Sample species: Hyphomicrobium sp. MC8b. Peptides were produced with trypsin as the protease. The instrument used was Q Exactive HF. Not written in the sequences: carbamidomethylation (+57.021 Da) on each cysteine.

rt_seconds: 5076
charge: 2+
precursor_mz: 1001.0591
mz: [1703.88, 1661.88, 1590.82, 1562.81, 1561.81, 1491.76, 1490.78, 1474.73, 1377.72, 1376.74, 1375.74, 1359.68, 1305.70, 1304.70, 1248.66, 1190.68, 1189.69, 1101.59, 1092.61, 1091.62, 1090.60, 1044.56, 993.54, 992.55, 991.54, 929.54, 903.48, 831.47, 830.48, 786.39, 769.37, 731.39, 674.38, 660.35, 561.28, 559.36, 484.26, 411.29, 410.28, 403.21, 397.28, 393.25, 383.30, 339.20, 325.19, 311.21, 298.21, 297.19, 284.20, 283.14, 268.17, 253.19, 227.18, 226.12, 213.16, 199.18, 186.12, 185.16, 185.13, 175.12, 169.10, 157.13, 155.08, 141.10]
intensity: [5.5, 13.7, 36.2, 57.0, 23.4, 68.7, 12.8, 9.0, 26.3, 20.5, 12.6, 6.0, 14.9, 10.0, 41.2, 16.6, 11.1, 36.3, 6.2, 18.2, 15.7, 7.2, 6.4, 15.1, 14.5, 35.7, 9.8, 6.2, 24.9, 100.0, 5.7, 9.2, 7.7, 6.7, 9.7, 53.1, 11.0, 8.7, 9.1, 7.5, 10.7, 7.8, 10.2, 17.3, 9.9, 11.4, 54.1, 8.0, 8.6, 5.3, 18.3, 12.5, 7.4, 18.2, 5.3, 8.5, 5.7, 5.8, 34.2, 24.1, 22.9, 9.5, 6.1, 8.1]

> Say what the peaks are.
175.12: y1 +R, 559.36: y5, 674.38: y6 +D, 830.48: y8 +GV, 929.54: y9 +V, 1044.56: y10 +D, 1101.59: y11 +G, 1248.66: y12 +F, 1377.72: y13 +E, 1491.76: y14 +N, 1590.82: y15 +V, 1703.88: y16 +I, 185.13: b2 +LA, 298.21: b3 +L, 411.29: b4 +I, 1359.68: y13-H2O, 1474.73: y14-NH3, 157.13: a2, 383.30: a4, 992.55: prec-NH3²⁺, 185.16: int. IV-CO, 199.18: int. LI-CO, 213.16: int. IV, 227.18: int. LI, 397.28: int. ALIV

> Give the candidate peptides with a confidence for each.
#1 LALIVNEFGDVGVDGTILR, 99%